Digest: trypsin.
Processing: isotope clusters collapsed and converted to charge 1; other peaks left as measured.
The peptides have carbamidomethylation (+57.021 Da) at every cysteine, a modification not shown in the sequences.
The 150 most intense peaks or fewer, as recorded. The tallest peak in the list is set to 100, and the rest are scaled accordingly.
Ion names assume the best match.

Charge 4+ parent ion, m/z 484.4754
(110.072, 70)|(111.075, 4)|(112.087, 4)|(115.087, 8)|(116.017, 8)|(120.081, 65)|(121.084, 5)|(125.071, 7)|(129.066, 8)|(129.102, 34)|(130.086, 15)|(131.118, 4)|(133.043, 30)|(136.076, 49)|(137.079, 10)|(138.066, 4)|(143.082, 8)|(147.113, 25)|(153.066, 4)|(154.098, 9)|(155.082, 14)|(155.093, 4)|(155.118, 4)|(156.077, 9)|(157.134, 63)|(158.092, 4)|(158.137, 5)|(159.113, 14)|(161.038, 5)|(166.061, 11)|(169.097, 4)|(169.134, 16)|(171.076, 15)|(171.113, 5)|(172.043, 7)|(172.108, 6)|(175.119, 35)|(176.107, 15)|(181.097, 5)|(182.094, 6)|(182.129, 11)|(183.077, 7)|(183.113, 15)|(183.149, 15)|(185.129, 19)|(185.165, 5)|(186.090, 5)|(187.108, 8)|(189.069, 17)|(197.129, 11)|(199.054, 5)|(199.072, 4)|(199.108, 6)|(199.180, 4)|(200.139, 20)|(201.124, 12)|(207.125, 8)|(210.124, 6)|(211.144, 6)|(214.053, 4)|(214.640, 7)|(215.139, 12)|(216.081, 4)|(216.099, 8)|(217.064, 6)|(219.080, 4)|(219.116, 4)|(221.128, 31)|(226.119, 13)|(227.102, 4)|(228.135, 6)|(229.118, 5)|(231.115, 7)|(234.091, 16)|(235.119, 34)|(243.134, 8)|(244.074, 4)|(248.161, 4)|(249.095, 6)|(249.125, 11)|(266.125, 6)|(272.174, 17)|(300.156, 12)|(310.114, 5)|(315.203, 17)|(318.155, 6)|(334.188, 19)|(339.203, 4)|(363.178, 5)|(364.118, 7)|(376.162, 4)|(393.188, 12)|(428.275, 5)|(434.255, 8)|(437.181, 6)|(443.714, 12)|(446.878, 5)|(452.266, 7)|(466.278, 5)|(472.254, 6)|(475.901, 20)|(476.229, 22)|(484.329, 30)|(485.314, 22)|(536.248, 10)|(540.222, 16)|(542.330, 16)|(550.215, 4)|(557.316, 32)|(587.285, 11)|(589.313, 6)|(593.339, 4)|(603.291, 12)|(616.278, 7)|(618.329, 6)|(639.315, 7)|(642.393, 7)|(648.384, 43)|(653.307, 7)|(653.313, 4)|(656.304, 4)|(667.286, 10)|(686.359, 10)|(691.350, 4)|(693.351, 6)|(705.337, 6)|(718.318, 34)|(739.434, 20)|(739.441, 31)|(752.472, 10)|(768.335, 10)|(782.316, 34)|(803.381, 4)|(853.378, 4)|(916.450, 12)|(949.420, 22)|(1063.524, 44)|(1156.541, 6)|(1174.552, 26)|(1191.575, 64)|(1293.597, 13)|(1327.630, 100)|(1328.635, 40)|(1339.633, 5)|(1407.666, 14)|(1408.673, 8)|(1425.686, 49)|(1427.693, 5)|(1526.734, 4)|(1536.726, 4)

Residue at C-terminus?
Residue: arginine (R).

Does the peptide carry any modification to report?
No modifications to list.

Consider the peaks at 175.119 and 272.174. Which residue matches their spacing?
Subtraction gives 97.055, which matches the residue mass of proline (P) (97.053).

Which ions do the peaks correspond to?
175.12 y1 +R; 272.17 y2 +P; 428.28 y3 +R; 214.64 y3(2+); 557.32 y4 +E; 686.36 y5 +E; 916.45 y7 +TE; 1063.52 y8 +F; 1191.58 y9 +Q; 1425.69 y11 +PH; 475.90 y11(3+); 1526.73 y12 +T; 158.09 y1-17; 1174.55 y9-17; 587.29 y9-18(2+); 656.30 y10-17(2+); 1407.67 y11-18; 244.07 b2-18; 133.04 a1; 234.09 a2; 363.18 int. PHQ; 110.07 H immonium; 112.09 R-17 immonium; 120.08 F immonium; 111.08 H immonium 13C; 121.08 F immonium 13C; 1408.67 y11-18 13C

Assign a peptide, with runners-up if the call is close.
CTFTPHQFTEEERPR, high, 99%

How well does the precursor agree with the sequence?
By calculation the m/z is 484.4758, which means an error of -0.8 ppm.